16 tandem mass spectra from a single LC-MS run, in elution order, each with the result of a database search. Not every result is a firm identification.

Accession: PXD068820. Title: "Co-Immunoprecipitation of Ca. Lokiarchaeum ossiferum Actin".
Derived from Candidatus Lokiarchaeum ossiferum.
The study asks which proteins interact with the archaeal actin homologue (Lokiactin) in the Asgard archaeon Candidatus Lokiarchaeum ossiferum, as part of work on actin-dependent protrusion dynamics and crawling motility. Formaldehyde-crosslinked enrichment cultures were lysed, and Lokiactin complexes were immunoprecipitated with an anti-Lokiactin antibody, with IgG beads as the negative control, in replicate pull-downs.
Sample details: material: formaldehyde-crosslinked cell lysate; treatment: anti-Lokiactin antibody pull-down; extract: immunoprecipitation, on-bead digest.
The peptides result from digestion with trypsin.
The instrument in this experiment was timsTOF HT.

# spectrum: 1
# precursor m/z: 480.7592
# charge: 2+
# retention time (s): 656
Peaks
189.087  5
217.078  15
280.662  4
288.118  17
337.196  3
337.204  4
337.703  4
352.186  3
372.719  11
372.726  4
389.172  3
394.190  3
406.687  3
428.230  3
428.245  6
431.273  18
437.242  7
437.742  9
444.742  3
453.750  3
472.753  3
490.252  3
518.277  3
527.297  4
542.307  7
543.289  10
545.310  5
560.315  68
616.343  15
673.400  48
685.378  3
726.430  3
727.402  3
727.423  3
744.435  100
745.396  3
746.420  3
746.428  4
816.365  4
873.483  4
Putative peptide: ETGLEQKR (high)
Modified residues: none
Calculated monoisotopic mass: 959.5036 Da
Backbone bonds with an ion: 3 of 7
Source protein: ATP-cone domain-containing protein (NEF87_001764, A0ABY6HSN3)
Taxon: Candidatus Lokiarchaeum
Order not fixed by the main ion series: E1-G3, Q6-R8
Assignments: 560.315: y(4), 673.400: y(5), 431.273: y(3), 288.118: b(3), 543.289: y(4)-17, 542.307: y(4)-18, 280.662: y(4)^2+, 337.204: y(5)^2+

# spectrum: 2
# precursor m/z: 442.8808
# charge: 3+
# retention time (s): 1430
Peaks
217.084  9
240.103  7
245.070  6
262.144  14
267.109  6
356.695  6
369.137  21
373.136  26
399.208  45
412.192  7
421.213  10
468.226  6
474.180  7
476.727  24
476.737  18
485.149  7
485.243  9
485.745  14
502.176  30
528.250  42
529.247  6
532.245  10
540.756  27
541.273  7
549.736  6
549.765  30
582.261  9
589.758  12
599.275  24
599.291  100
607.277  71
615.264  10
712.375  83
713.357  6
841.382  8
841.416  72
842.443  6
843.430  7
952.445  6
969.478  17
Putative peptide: IDEQELAEHSR (very high)
Modified residues: none
Calculated monoisotopic mass: 1325.6212 Da
Backbone bonds with an ion: 8 of 10
Source protein: Uncharacterized protein (NEF87_004051, A0ABY6HWK5)
Taxon: Candidatus Lokiarchaeum
Order not fixed by the main ion series: H9-R11
Assignments: 599.291: y(5), 712.375: y(6), 841.416: y(7), 607.277: y(10)^2+, 399.208: y(3), 528.250: y(4), 549.765: y(9)^2+, 502.176: internal-DEQE, 540.756: y(9)-18^2+, 373.136: internal-DEQ, 476.727: y(8)-17^2+, 969.478: y(8), 615.264: b(5), 421.213: y(7)^2+, 485.243: y(8)^2+, 582.261: y(5)-17, 952.445: y(8)-17, 356.695: y(6)^2+, 267.109: internal-EH

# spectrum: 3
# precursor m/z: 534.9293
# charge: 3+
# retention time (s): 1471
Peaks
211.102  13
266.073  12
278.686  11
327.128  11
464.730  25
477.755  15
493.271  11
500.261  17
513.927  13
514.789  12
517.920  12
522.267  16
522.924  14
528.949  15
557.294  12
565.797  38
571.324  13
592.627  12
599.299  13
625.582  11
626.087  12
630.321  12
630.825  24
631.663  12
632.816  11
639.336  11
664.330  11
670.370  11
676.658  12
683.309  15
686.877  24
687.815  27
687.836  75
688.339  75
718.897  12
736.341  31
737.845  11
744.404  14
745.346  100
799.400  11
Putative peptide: LDDENAEIRETAAR (high)
Modified residues: none
Calculated monoisotopic mass: 1601.7645 Da
Backbone bonds with an ion: 4 of 13
Source protein: CN hydrolase domain-containing protein (NEF87_002976, A0ABY6HT45)
Taxon: Candidatus Lokiarchaeum
Order not fixed by the main ion series: N5-R14
Assignments: 745.346: y(13)^2+, 688.339: y(12)^2+ isotope, 687.836: y(12)^2+, 565.797: y(10)^2+, 736.341: y(13)-18^2+, 500.261: y(9)-17^2+, 630.321: y(11)^2+, 557.294: y(10)-17^2+

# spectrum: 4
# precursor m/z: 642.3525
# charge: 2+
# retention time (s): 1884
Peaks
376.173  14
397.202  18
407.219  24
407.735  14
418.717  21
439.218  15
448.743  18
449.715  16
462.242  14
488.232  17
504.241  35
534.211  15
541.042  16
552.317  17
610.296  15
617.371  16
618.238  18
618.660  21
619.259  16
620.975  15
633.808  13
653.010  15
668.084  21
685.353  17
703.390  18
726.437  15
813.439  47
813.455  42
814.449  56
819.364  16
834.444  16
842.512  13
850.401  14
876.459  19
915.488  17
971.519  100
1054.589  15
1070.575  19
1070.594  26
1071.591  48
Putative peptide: NVVGTPLVQDNK (high)
Modified residues: none
Calculated monoisotopic mass: 1282.6881 Da
Backbone bonds with an ion: 5 of 11
Source protein: Phosphoribosylamine--glycine ligase (purD, A0ABY6HXU8)
Taxon: Candidatus Lokiarchaeum
Order not fixed by the main ion series: N1-V2, G4-T5, P6-V8, D10-K12
Assignments: 971.519: y(9), 813.439: y(7), 504.241: y(4), 407.219: y(7)^2+, 1070.575: y(10), 448.743: y(8)-18^2+, 376.173: y(3)

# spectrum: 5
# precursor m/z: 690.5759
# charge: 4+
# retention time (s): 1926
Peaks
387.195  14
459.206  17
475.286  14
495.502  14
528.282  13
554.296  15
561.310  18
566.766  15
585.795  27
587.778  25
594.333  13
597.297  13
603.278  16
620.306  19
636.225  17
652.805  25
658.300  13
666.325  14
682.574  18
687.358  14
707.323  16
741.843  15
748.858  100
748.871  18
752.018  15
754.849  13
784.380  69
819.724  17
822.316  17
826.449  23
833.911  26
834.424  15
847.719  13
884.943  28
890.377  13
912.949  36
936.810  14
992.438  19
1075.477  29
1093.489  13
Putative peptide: VSTNSDMSLGTVANPDDQTSGKHEIR (high)
Modified residues: none
Calculated monoisotopic mass: 2758.2828 Da
Backbone bonds with an ion: 10 of 25
Source protein: Myo-inositol-1-phosphate synthase GAPDH-like domain-containing protein (NEF87_002820, A0ABY6HSZ8)
Taxon: Candidatus Lokiarchaeum
Order not fixed by the main ion series: V1-S8, N14-D16, Q18-T19, S20-K22, H23-R26
Assignments: 748.858: y(13)^2+, 784.380: y(14)^2+, 912.949: y(17)^2+, 1075.477: b(11)-18, 585.795: y(10)^2+, 833.911: y(15)^2+, 826.449: y(7), 992.438: b(10), 822.316: b(8), 554.296: y(4), 528.282: y(9)^2+, 1093.489: b(11)

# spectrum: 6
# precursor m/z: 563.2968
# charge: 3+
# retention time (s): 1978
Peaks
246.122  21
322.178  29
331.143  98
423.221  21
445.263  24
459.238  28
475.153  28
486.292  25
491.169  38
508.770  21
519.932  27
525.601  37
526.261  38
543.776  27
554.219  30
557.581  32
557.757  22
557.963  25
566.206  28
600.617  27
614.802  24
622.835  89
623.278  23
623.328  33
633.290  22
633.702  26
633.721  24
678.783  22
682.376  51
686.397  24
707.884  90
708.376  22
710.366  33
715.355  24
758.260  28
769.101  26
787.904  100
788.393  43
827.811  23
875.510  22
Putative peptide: IC(cam)GIC(cam)PIPHHLAATK (high)
Modified residues: carbamidomethylation on C2 and carbamidomethylation on C5
Calculated monoisotopic mass: 1686.8698 Da
Backbone bonds with an ion: 4 of 14
Source protein: F420-non-reducing hydrogenase vhc subunit A (NEF87_001639, A0ABY6HPB6)
Taxon: Candidatus Lokiarchaeum
Order not fixed by the main ion series: C5-K15
Assignments: 787.904: y(14)^2+, 331.143: b(3), 707.884: y(13)^2+, 622.835: y(11)^2+, 525.601: y(14)^3+, 486.292: y(5)-17, 246.122: a(2)

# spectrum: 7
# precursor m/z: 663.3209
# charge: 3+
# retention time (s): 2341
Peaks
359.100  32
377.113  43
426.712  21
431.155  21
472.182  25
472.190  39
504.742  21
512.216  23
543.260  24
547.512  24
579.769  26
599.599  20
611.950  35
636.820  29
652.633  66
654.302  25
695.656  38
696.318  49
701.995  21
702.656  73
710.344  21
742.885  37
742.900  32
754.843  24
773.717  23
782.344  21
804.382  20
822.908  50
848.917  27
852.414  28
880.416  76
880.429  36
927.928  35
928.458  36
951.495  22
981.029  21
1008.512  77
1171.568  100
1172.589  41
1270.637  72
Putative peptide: DIDC(cam)TIVYGVNNDAYKK (very high)
Modified residues: carbamidomethylation on C4
Calculated monoisotopic mass: 1986.9357 Da
Backbone bonds with an ion: 8 of 16
Source protein: glyceraldehyde-3-phosphate dehydrogenase (NAD(P)(+)) (phosphorylating) (NEF87_004364, A0ABY6HZS9)
Taxon: Candidatus Lokiarchaeum
Order not fixed by the main ion series: D1-I2, T5-I6, N11-K17
Assignments: 1171.568: y(10), 1008.512: y(9), 880.416: y(15)^2+, 1270.637: y(11), 822.908: y(14)^2+, 377.113: internal-DC(cam)T, 742.885: y(13)^2+, 928.458: y(16)-17^2+, 359.100: internal-DC(cam)T-18, 852.414: y(7), 951.495: y(8), 426.712: y(7)^2+

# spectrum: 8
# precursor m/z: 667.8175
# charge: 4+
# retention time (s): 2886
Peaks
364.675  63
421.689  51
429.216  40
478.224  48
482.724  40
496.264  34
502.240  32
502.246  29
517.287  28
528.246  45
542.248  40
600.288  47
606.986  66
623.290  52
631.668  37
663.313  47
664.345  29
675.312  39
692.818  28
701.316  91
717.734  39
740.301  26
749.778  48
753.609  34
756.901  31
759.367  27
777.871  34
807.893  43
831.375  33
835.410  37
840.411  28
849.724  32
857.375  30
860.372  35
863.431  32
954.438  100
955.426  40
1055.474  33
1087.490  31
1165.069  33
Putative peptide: HHLNPENTGTWGGIVTPDYFAEGR (high)
Modified residues: none
Calculated monoisotopic mass: 2667.2466 Da
Backbone bonds with an ion: 7 of 23
Source protein: Pyruvate synthase subunit PorA (NEF87_002874, A0ABY6HVV1)
Taxon: Candidatus Lokiarchaeum
Order not fixed by the main ion series: H1-N4, P5-E6, N7-T8, G9-G13, I14-V15, D18-R24
Assignments: 954.438: y(8), 701.316: b(13)^2+, 364.675: b(6)^2+, 663.313: precursor-18^4+, 528.246: y(9)^2+, 955.426: b(18)-17^2+, 542.248: b(10)-18^2+, 1055.474: y(9), 863.431: y(16)^2+, 857.375: y(7), 502.246: b(4), 692.818: b(13)-17^2+

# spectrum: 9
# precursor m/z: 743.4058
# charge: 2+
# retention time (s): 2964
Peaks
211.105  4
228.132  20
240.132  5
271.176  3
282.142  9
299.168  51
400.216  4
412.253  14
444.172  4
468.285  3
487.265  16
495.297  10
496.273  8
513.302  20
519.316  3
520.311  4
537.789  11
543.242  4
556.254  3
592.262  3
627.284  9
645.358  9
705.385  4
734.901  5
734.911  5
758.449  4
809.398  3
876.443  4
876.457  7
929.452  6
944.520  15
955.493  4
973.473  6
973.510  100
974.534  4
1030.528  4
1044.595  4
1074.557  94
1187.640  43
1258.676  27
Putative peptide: NLAITPGNWTASIK (very high)
Modified residues: none
Calculated monoisotopic mass: 1484.7987 Da
Backbone bonds with an ion: 7 of 13
Source protein: Uncharacterized protein (NEF87_000840, A0ABY6HME3)
Taxon: Candidatus Lokiarchaeum
Order not fixed by the main ion series: N1-L2, G7-N8, T10-K14
Assignments: 973.510: y(9), 1074.557: y(10), 299.168: b(3), 1187.640: y(11), 1258.676: y(12), 513.302: b(5), 228.132: b(2), 487.265: y(9)^2+, 412.253: b(4), 537.789: y(10)^2+, 495.297: b(5)-18, 627.284: internal-PGNWTA, 282.142: b(3)-17, 496.273: b(5)-17, 876.457: y(8), 734.901: precursor-17^2+, 955.493: y(9)-18, 705.385: y(6), 211.105: b(2)-17, 556.254: internal-PGNWT, 271.176: a(3), 519.316: y(5)

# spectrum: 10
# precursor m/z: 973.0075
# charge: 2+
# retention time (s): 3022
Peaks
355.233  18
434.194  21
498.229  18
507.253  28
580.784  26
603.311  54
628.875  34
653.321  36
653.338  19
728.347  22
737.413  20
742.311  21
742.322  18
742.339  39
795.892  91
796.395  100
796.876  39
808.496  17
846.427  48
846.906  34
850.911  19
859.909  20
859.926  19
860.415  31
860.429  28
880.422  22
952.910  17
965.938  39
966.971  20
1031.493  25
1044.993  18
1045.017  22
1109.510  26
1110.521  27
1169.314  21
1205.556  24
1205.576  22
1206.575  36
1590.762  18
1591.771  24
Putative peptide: ILQPDGIVTEGFGESNLR (low)
Assignments: 796.395: y(15)^2+ isotope, 795.892: y(15)^2+, 860.429: y(16)^2+ isotope, 1110.521: y(10) isotope, 1109.510: y(10), 1591.771: y(15) isotope, 737.413: b(7), 850.911: y(16)-18^2+, 859.926: y(16)^2+, 355.233: b(3), 1590.762: y(15)

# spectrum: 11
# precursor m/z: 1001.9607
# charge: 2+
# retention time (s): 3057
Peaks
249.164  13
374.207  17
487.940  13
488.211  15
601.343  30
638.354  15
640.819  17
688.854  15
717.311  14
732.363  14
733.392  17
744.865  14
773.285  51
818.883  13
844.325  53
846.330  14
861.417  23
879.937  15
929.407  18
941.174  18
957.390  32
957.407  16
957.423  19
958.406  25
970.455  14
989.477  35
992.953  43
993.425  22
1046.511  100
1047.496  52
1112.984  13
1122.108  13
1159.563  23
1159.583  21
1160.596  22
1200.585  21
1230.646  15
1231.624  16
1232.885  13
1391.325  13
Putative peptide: MGYYEEAIGQEMNLAAGR (high)
Modified residues: none
Calculated monoisotopic mass: 2001.8924 Da
Backbone bonds with an ion: 7 of 17
Source protein: GDP-L-fucose synthase (NEF87_004310, A0ABY6HWX0)
Taxon: Candidatus Lokiarchaeum
Order not fixed by the main ion series: M1-Y4, E11-M12, N13-R18
Assignments: 1046.511: y(10), 844.325: b(7), 773.285: b(6), 992.953: precursor-18^2+, 989.477: y(9), 601.343: y(6), 861.417: y(8), 993.425: precursor-17^2+, 1160.596: y(11) isotope, 1159.583: y(11), 929.407: a(8), 957.407: b(8), 1230.646: y(12), 744.865: y(14)^2+

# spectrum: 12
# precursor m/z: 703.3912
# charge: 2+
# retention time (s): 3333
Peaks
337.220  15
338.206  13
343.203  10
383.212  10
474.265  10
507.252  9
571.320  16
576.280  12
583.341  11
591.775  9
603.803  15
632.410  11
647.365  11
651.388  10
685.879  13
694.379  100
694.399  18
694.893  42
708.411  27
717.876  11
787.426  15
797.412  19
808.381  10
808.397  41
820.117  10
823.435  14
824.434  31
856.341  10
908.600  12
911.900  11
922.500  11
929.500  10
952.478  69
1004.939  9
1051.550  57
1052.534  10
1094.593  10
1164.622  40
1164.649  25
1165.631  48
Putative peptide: QIIVEDGPLFFK (very high)
Modified residues: none
Calculated monoisotopic mass: 1404.7653 Da
Backbone bonds with an ion: 6 of 11
Source protein: VWFA domain-containing protein (NEF87_003241, A0ABY6HU61)
Taxon: Candidatus Lokiarchaeum
Order not fixed by the main ion series: Q1-I2, P8-K12
Assignments: 694.379: precursor-18^2+, 952.478: y(8), 1051.550: y(9), 1165.631: y(10) isotope, 1164.622: y(10), 708.411: y(6), 337.220: b(3)-18, 823.435: y(7), 338.206: b(3)-17, 583.341: b(5), 651.388: y(5), 1094.593: b(10)-18

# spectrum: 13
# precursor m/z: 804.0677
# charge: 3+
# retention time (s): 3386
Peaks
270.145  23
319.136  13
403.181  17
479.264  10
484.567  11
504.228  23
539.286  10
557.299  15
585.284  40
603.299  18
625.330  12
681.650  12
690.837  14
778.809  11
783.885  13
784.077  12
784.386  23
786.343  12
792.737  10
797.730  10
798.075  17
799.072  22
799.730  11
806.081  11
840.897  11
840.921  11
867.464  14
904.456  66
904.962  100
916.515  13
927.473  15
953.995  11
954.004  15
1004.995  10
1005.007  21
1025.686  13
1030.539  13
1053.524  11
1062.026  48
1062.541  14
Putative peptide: SSIDTVGALGEHNVYLMYEIAK (high)
Modified residues: none
Calculated monoisotopic mass: 2409.1886 Da
Backbone bonds with an ion: 7 of 21
Source protein: VWFA domain-containing protein (NEF87_002797, A0ABY6HUH9)
Taxon: Candidatus Lokiarchaeum
Order not fixed by the main ion series: S1-I3, G7-L9, G10-V14, L16-K22
Assignments: 904.962: y(16)^2+ isotope, 904.456: y(16)^2+, 1062.026: y(19)^2+, 585.284: b(6)-18, 270.145: b(3)-18, 504.228: b(5), 784.386: y(13)^2+ isotope, 603.299: b(6), 403.181: b(4), 798.075: precursor-18^3+, 690.837: b(14)^2+, 867.464: y(7), 783.885: y(13)^2+, 1053.524: y(19)-17^2+, 953.995: y(17)^2+

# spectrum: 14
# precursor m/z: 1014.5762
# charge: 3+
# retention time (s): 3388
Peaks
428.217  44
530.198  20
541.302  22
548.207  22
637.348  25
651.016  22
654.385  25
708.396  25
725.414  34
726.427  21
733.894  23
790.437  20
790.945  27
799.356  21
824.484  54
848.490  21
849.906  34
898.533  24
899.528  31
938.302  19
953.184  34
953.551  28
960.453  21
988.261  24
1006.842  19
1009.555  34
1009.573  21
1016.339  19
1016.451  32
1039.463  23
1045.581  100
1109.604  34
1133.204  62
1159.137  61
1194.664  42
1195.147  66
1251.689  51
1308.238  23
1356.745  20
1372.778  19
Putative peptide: IANELLAVQGKPIDIGGYYKPVEELAIK (high)
Modified residues: none
Calculated monoisotopic mass: 3040.6849 Da
Backbone bonds with an ion: 10 of 27
Source protein: Isocitrate dehydrogenase (NADP(+)) (NEF87_000071, A0ABY6HMJ4)
Taxon: Candidatus Lokiarchaeum
Order not fixed by the main ion series: I1-E4, K11-D14, G16-K20, P21-K28
Assignments: 1045.581: y(19)^2+, 1159.137: y(21)^2+, 824.484: b(8), 428.217: b(4), 1194.664: y(22)^2+, 725.414: b(7), 1109.604: y(20)^2+, 790.945: y(14)^2+ isotope, 708.396: b(7)-17, 637.348: b(6)-17, 654.385: b(6), 898.533: y(8), 733.894: y(13)^2+, 541.302: b(5), 1009.573: b(10), 790.437: y(14)^2+

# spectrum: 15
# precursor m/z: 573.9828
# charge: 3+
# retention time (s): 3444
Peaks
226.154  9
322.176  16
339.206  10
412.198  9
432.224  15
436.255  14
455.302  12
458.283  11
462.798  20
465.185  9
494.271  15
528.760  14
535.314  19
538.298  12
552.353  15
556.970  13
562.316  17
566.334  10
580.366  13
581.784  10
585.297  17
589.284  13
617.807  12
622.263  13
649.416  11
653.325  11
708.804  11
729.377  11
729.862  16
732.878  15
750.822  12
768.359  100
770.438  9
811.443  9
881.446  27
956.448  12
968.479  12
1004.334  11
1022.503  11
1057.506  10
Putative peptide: VKPLNISSLDDMFLK (high)
Modified residues: none
Calculated monoisotopic mass: 1718.9277 Da
Backbone bonds with an ion: 6 of 14
Source protein: HTH asnC-type domain-containing protein (NEF87_003972, A0ABY6HVY7)
Taxon: Candidatus Lokiarchaeum
Order not fixed by the main ion series: V1-N5, I6-S7, M12-K15
Assignments: 768.359: y(6), 881.446: y(7), 535.314: b(5)-17, 432.224: y(7)-18^2+, 552.353: b(5), 538.298: y(4), 968.479: y(8), 653.325: y(5)

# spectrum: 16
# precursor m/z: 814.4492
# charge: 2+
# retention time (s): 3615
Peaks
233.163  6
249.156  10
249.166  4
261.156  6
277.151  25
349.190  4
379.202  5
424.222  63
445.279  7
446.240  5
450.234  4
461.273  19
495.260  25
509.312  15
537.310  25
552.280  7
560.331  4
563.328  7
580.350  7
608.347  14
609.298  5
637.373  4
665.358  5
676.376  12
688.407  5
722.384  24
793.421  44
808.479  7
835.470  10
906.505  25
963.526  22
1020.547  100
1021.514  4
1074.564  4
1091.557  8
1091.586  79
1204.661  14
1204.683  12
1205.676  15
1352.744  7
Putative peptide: YLFIAGGIANFTNVK (very high)
Modified residues: none
Calculated monoisotopic mass: 1626.8770 Da
Backbone bonds with an ion: 10 of 14
Source protein: ATP citrate synthase (NEF87_000073, A0ABY6HKG4)
Taxon: Candidatus Lokiarchaeum
Order not fixed by the main ion series: Y1-L2, T12-K15
Assignments: 1020.547: b(10), 1091.586: y(11), 424.222: b(3), 793.421: y(7), 906.505: b(9), 537.310: b(4), 277.151: b(2), 722.384: b(7), 963.526: y(9), 461.273: y(4), 509.312: a(4), 1204.661: y(12), 608.347: b(5), 676.376: y(13)^2+, 249.156: a(2), 835.470: b(8), 445.279: internal-LFIA, 580.350: a(5), 446.240: internal-IANF, 665.358: b(6), 1074.564: y(11)-17, 637.373: a(6)